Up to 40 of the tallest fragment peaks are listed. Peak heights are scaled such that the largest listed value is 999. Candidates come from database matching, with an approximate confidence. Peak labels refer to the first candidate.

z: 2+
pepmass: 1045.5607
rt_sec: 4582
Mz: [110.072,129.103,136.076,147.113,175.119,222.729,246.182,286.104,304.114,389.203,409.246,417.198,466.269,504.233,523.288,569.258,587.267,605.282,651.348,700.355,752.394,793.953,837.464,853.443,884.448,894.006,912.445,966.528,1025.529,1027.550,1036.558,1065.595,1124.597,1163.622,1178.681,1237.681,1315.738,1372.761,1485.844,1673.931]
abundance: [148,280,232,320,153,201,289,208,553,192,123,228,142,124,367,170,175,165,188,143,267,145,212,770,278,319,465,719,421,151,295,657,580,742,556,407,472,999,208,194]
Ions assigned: 147.113 = y1 +K, 246.182 = y2 +V, 409.246 = y3 +Y, 466.269 = y4 +G, 523.288 = y5 +G, 651.348 = y6 +Q, 752.394 = y7 +T, 853.443 = y8 +T, 966.528 = y9 +I, 1065.595 = y10 +V, 1178.681 = y11 +L, 1315.738 = y12 +H, 1372.761 = y13 +G, 1485.844 = y14 +L, 793.953 = y15 2+ +T, 1673.931 = y16 +S, 837.464 = y16 2+, 894.006 = y17 2+ +I, 304.114 = b3 +TSD, 417.198 = b4 +I, 504.233 = b5 +S, 605.282 = b6 +T, 912.445 = b9 +LGH, 1025.529 = b10 +L, 1124.597 = b11 +V, 1237.681 = b12 +I, 129.103 = y1-H2O, 286.104 = b3-H2O, 587.267 = b6-H2O, 700.355 = b7-H2O, 389.203 = a4, 884.448 = a9, 1036.558 = precursor-H2O 2+, 110.072 = imm. H, 136.076 = imm. Y
Assignment: TSDISTLGHLVITTQGGYVK, probability 99%
Chemical formula: C92H152N24O31
Mass error: +0.6 ppm
Intensity explained: 89%
Cleavages seen: 17 of 19
Protein: Dual E2 ubiquitin-conjugating enzyme/E3 ubiquitin-protein ligase BIRC6 (BIRC6, Q9NR09)
Species: Homo sapiens

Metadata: The sample was sourced from Homo sapiens. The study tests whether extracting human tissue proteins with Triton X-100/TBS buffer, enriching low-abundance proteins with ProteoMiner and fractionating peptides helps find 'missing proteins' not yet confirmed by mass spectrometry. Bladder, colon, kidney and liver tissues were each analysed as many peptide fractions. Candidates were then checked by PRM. Sample conditions: material: bladder tissue; method: LC-MS/MS, Q Exactive HF. The digesting enzyme was trypsin. Dissociation method: HCD.